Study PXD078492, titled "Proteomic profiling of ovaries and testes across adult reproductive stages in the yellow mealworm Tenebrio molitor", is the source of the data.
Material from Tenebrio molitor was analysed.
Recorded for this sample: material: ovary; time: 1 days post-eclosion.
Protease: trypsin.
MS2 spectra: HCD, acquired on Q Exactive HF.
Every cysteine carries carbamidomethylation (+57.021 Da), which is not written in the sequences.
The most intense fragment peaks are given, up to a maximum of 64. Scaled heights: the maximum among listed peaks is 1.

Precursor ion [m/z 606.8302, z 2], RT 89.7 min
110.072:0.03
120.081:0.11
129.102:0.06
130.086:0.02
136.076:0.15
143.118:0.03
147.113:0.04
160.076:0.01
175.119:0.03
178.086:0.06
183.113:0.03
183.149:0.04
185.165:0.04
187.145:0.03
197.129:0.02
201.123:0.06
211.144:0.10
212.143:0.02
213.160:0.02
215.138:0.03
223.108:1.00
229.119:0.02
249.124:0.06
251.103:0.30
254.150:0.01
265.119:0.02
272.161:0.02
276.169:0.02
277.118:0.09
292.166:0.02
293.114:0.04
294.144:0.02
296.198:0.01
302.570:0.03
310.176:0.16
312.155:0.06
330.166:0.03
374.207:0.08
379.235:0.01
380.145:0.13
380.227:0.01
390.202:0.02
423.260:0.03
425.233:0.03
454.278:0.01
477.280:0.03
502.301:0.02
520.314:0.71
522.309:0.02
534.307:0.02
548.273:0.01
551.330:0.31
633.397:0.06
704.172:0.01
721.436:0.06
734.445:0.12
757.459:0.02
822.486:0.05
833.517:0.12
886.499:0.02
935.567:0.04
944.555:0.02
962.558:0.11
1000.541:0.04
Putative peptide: SYEVTIPLYK [near certain]
Modified residues: none
Calculated monoisotopic mass: 1211.6438 Da
Mass error: +1.7 ppm
Protein match: CS domain-containing protein (GEV33_006283, A0A8J6HLK4)
Protein positions: 52-61
Measured neutral mass: 1211.646 Da
Residues the ladder does not order: S1-Y2
Assignments: 223.108 -> a2, 520.314 -> y4, 251.103 -> b2, 310.176 -> y2, 136.076 -> Imm-Y, 380.145 -> b3, 734.445 -> y6, 833.517 -> y7, 962.558 -> y8, 211.144 -> internal-IP, 374.207 -> internal-PLY, 201.123 -> internal-VT, 129.102 -> y1-18, 633.397 -> y5, 312.155 -> internal-EVT-18, 147.113 -> y1, 293.114 -> internal-YE, 183.149 -> internal-IP-28, 187.145 -> internal-TI-28, 330.166 -> internal-EVT, 215.138 -> internal-TI, 183.113 -> internal-VT-18, 423.260 -> y3, 229.119 -> internal-EV, 292.166 -> y2-18, 502.301 -> y4-18, 130.086 -> y1-17, 197.129 -> internal-TI-18, 265.119 -> internal-YE-28